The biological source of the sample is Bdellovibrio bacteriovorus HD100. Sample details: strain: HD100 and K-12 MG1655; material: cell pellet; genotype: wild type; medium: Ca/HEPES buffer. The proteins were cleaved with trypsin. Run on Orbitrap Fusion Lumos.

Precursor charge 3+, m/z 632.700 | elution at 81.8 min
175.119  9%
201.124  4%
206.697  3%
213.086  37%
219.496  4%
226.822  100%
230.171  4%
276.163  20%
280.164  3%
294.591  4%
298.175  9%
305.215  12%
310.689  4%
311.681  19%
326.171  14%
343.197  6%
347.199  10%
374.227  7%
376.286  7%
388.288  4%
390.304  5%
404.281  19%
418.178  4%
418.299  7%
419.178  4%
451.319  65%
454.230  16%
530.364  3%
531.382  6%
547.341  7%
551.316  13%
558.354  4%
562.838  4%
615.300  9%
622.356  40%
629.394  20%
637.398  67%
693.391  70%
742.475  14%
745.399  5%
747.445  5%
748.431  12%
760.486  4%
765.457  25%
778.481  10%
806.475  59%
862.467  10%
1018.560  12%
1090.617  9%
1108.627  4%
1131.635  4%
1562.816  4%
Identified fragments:
m/z 451.319: y1 +K(tmtpro)
m/z 637.398: y2 +W
m/z 765.457: y3 +Q
m/z 1090.617: y6 +PDI
m/z 404.281: b1 +(tmtpro)-V
m/z 551.316: b2 +M(ox)
m/z 622.356: b3 +A
m/z 693.391: b4 +A
m/z 806.475: b5 +L
m/z 1018.560: b7 +PD
m/z 1131.635: b8 +I
m/z 310.689: y2-NH3^2
m/z 747.445: y3-H2O
m/z 748.431: y3-NH3
m/z 558.354: b3-CH4SO
m/z 629.394: b4-CH4SO
m/z 742.475: b5-CH4SO
m/z 376.286: a1
m/z 778.481: a5
m/z 213.086: internal-PD
m/z 326.171: internal-LPD
m/z 454.230: internal-PDIQ
m/z 305.215: intact tag
Best match: (tmtpro)-VM(ox)AALPDIQWK(tmtpro) (confidence 0.99)
PTMs: a TMTpro tag on the N-terminus, oxidation on M2 and a TMTpro tag on K11; Molecular formula: C75[13C]14H144N16[15N]4O22S; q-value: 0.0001; Taxon: Bdellovibrio bacteriovorus; Neutral mass: 1895.078 Da